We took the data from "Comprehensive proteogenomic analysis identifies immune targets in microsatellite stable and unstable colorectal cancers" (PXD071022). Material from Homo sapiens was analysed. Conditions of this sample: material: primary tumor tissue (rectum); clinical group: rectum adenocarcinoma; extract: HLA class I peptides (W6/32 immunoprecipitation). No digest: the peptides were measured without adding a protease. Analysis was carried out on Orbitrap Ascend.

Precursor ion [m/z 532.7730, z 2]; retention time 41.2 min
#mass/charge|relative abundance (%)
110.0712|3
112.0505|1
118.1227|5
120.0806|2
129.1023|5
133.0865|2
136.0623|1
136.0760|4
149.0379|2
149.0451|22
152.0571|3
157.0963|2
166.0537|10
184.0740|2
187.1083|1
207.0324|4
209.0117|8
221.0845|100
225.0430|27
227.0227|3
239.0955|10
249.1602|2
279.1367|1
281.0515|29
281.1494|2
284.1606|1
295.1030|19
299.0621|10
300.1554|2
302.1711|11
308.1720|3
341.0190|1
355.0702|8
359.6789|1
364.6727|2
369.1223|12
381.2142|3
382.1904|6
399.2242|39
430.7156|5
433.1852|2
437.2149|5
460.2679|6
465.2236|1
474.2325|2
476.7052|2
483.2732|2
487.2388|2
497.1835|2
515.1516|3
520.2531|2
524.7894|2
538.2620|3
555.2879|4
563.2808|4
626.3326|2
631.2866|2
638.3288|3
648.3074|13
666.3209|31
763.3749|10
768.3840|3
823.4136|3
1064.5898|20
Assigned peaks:
399.22,y4
666.32,b6
648.31,b6-H2O
302.17,y3
763.37,b7
382.19,b7++
437.21,b4
430.72,b8++
110.07,imm. H
538.26,b5
381.21,y4-H2O
308.17,b3
638.33,a6
520.25,b5-H2O
474.23,b9++
465.22,b9-H2O++
187.11,y2-H2O
284.16,y3-H2O
Best match: GLHETQPPSV - confident, 99%
PTMs: none
Formula: C46H73N13O16
Theoretical neutral mass: 1063.5298 Da
Mass error: +1.5 ppm
Intensity explained: 29%
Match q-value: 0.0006
Measured neutral mass: 1063.531 Da